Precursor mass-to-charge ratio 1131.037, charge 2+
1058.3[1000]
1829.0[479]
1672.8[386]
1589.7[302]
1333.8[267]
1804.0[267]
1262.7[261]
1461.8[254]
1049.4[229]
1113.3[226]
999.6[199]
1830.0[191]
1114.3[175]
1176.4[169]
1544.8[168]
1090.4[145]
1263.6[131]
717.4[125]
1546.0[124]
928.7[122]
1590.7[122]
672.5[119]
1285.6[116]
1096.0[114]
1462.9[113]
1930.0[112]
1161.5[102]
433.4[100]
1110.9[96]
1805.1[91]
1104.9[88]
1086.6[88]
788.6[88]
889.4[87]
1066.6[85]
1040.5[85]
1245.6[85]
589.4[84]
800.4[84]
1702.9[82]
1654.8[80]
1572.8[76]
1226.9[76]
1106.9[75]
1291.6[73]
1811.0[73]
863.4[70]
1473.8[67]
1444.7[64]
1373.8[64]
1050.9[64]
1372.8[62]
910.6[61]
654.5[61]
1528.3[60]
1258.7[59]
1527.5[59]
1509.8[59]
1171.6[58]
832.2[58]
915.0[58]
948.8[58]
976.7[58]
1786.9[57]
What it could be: {"VGDSVTLQQAGDNSTAQGVTNAQ": "99%"}
Mods: none | Elemental formula: C90H149N29O39 | Calculated mass: 2260.0567 Da | Cleavages seen: 14 of 22 | Protein: YknX-like beta-barrel domain-containing protein (B2M23_15260, A0AAC9QW81) | Observed mass: 2260.059 Da | Order taken from the database: V1-V5, G11-D12, G18-V19, N21-Q23
Fragment ions: 433.4 -> y4, 589.4 -> y6, 654.5 -> b7-H2O, 672.5 -> b7, 717.4 -> y7, 788.6 -> y8, 800.4 -> b8, 889.4 -> y9, 910.6 -> b9-H2O, 928.7 -> b9, 976.7 -> y10, 999.6 -> b10, 1090.4 -> y11, 1171.6 -> b12, 1245.6 -> y13-NH3, 1262.7 -> y13, 1263.6 -> y13 iso1, 1285.6 -> b13, 1333.8 -> y14, 1372.8 -> b14, 1373.8 -> b14 iso1, 1444.7 -> y15-NH3, 1461.8 -> y15, 1462.9 -> y15 iso1, 1473.8 -> b15, 1544.8 -> b16, 1572.8 -> y16-NH3, 1589.7 -> y16, 1590.7 -> y16 iso1, 1654.8 -> b17-H2O, 1672.8 -> b17, 1702.9 -> y17, 1786.9 -> y18-NH3, 1804.0 -> y18, 1805.1 -> y18 iso1, 1811.0 -> b19-H2O, 1829.0 -> b19, 1830.0 -> b19 iso1, 1930.0 -> b20

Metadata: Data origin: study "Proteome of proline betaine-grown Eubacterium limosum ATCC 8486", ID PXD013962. Organism of origin: Eubacterium limosum. Experimental condition: strain: ATCC 8486; material: cells; medium: defined medium with 50 mM proline betaine; treatment: growth substrate proline betaine. The peptides result from digestion with trypsin. The mass spectrometer was Orbitrap Fusion. Fragment masses are of low resolution, good to about 0.5 m/z.